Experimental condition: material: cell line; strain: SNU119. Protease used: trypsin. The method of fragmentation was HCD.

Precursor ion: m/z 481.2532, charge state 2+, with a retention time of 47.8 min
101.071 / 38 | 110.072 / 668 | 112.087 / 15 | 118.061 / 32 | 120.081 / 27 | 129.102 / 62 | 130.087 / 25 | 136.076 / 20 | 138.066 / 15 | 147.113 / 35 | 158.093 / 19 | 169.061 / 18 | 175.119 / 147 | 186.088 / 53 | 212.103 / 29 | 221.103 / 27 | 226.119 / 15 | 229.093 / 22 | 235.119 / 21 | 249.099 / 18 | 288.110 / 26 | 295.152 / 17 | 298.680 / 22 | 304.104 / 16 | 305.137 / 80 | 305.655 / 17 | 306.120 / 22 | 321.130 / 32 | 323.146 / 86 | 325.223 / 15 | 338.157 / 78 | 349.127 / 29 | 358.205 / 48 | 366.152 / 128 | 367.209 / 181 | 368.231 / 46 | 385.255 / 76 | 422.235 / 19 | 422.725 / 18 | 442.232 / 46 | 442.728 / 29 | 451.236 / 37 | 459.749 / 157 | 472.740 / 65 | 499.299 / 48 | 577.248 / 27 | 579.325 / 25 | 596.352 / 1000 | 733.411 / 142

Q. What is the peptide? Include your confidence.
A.
- [+43.0058]-GQHPNPLR, 99%

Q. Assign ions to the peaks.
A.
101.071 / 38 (immonium Q) | 110.072 / 668 (immonium H) | 112.087 / 15 (immonium R-17) | 118.061 / 32 (n/a) | 120.081 / 27 (n/a) | 129.102 / 62 (n/a) | 130.087 / 25 (n/a) | 136.076 / 20 (n/a) | 138.066 / 15 (n/a) | 147.113 / 35 (n/a) | 158.093 / 19 (y(1)-17) | 169.061 / 18 (n/a) | 175.119 / 147 (y(1)) | 186.088 / 53 (n/a) | 212.103 / 29 (int. PN) | 221.103 / 27 (n/a) | 226.119 / 15 (n/a) | 229.093 / 22 (b(2)) | 235.119 / 21 (int. HP) | 249.099 / 18 (n/a) | 288.110 / 26 (n/a) | 295.152 / 17 (n/a) | 298.680 / 22 (y(5)(2+)) | 304.104 / 16 (n/a) | 305.137 / 80 (n/a) | 305.655 / 17 (n/a) | 306.120 / 22 (n/a) | 321.130 / 32 (n/a) | 323.146 / 86 (n/a) | 325.223 / 15 (n/a) | 338.157 / 78 (a(3)) | 349.127 / 29 (b(3)-17) | 358.205 / 48 (n/a) | 366.152 / 128 (b(3)) | 367.209 / 181 (y(6)(2+)) | 368.231 / 46 (y(3)-17) | 385.255 / 76 (y(3)) | 422.235 / 19 (n/a) | 422.725 / 18 (y(7)-17(2+)) | 442.232 / 46 (n/a) | 442.728 / 29 (n/a) | 451.236 / 37 (n/a) | 459.749 / 157 (n/a) | 472.740 / 65 (p-17(2+)) | 499.299 / 48 (y(4)) | 577.248 / 27 (b(5)) | 579.325 / 25 (y(5)-17) | 596.352 / 1000 (y(5)) | 733.411 / 142 (y(6))

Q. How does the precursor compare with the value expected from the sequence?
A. The computed m/z is 481.2518; the error is therefore +3.0 ppm.

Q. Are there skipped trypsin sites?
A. The peptide contains none.

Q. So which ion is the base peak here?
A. m/z 596.352 is identified as y(5), representing the last 5 residues (PNPLR), charge 1+.